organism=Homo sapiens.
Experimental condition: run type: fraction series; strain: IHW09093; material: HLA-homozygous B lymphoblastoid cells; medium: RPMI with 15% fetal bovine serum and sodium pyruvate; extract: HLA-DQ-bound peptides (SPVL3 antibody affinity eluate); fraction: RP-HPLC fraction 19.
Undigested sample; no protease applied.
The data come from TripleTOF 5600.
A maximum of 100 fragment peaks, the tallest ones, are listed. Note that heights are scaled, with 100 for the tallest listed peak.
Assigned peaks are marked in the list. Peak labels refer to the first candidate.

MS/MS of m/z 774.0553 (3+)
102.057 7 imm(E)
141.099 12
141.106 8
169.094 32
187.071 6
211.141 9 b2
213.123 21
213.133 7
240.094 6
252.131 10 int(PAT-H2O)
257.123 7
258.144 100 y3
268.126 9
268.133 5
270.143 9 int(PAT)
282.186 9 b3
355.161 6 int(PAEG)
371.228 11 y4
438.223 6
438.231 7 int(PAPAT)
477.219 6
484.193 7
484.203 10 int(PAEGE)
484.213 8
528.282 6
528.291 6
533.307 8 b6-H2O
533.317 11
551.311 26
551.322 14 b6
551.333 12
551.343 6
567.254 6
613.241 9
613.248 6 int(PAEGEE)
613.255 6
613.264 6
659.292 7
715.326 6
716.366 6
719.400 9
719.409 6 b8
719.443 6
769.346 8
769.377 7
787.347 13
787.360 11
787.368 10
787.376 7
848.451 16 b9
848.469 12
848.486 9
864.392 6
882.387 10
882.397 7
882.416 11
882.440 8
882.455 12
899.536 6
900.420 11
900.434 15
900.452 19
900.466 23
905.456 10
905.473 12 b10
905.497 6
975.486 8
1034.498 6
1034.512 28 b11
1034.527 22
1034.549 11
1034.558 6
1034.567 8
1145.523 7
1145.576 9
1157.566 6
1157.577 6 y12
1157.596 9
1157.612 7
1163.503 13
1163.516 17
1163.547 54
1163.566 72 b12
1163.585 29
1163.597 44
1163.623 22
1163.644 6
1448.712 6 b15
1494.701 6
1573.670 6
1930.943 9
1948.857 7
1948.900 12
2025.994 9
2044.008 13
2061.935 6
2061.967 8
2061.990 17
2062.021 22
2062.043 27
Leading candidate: LPAPATPAEGEEPSTSGTQQLPAA, probability 0.90
Modifications: none | Calculated monoisotopic mass: 2319.1230 Da | Precursor mass error: +9.1 ppm | Intensity explained: 28% | Order taken from the database: L1-P2, P4-T6, P7-A8, P13-T15, S16-Q20, P22-A24